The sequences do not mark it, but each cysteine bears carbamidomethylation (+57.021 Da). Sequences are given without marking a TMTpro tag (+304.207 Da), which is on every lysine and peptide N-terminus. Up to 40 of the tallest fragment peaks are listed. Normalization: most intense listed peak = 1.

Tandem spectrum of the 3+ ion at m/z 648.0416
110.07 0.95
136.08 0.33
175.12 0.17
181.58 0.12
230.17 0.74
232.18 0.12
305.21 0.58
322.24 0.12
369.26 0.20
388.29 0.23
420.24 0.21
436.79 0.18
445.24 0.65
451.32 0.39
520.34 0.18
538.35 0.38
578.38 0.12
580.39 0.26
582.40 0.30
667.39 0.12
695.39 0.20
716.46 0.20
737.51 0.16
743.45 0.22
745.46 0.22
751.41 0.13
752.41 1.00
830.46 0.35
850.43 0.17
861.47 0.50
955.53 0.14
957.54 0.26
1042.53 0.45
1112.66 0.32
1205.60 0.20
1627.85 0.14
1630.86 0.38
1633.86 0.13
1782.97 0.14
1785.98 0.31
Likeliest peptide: KYPDYESK [99%]
Mods: only the fixed ones; Elemental formula: C71[13C]21H143N13[15N]6O25; Monoisotopic mass: 1941.1029 Da; Error: +0.0 ppm; Explained intensity: 31%; Taxon: Mus musculus; Measured neutral mass: 1941.103 Da
What each peak is: 136.08 Imm-Y, 305.21 whole tag, 369.26 b1++, 451.32 y1+, 520.34 y2-H2O+, 538.35 y2+, 667.39 y3+, 737.51 b1+, 830.46 y4+, 1042.53 y6+, 1112.66 b4+, 1205.60 y7+

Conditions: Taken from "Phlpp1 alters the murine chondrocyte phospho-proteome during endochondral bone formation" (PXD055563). Taxon: Mus musculus. Sample details: material: chondrocytes; extract: total protein (unenriched); fraction: 10. The peptides result from digestion with trypsin. Instrument used: Orbitrap Fusion Lumos.